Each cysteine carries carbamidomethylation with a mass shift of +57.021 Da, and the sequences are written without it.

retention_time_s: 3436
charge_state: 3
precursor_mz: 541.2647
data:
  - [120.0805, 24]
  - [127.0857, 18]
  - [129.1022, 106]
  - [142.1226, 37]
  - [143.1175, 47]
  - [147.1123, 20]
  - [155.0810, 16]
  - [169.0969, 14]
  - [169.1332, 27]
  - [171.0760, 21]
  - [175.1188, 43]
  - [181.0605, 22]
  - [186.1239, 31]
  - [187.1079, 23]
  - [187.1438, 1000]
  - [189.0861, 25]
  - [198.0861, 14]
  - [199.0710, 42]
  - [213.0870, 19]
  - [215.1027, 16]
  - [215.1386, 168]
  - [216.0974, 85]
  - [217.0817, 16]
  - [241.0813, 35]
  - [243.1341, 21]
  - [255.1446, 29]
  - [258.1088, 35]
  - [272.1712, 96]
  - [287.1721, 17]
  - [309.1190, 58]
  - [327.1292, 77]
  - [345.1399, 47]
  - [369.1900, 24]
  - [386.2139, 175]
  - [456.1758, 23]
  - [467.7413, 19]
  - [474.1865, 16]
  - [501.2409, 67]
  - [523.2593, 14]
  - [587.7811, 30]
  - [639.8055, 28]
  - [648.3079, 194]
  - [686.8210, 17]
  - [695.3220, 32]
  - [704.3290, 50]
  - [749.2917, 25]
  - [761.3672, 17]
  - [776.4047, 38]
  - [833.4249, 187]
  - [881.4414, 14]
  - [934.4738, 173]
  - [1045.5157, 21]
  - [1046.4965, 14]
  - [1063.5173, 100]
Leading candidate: TLESQETGKFDNPR - 99%
Elemental formula: C68H108N20O26; Monoisotopic mass: 1620.7744 Da; Matched intensity: 83%; Cleavages seen: 11 of 13; Protein match: Peptidyl-prolyl cis-trans isomerase (CYP28, I1LAV9); Order not fixed by the main ion series: T1-L2, S4-Q5
Annotated peaks:
120.0805 → imm F
175.1188 → y1
186.1239 → int. GK
187.1438 → a2
189.0861 → int. ES-CO
198.0861 → int. SQ-H2O
199.0710 → int. ES-H2O
215.1386 → b2
216.0974 → int. SQ
217.0817 → int. ES
243.1341 → int. LE
255.1446 → y2-NH3
258.1088 → int. QE
272.1712 → y2
287.1721 → int. TGK
327.1292 → int. DNP
345.1399 → int. ESQ
369.1900 → y3-NH3
386.2139 → y3
467.7413 → y8++
501.2409 → y4
523.2593 → y9-H2O++
587.7811 → y10-NH3++
639.8055 → y11++
648.3079 → y5
695.3220 → y12-H2O++
704.3290 → y12++
776.4047 → y6
833.4249 → y7
934.4738 → y8
1046.4965 → y9-NH3
1063.5173 → y9

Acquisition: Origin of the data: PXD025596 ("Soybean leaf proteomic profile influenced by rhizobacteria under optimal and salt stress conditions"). The sample derives from Glycine max. Experimental condition: material: leaf; setting: growth chamber, vermiculite; time: 28 days after planting. Protease: trypsin. Analysis was carried out on Q Exactive HF.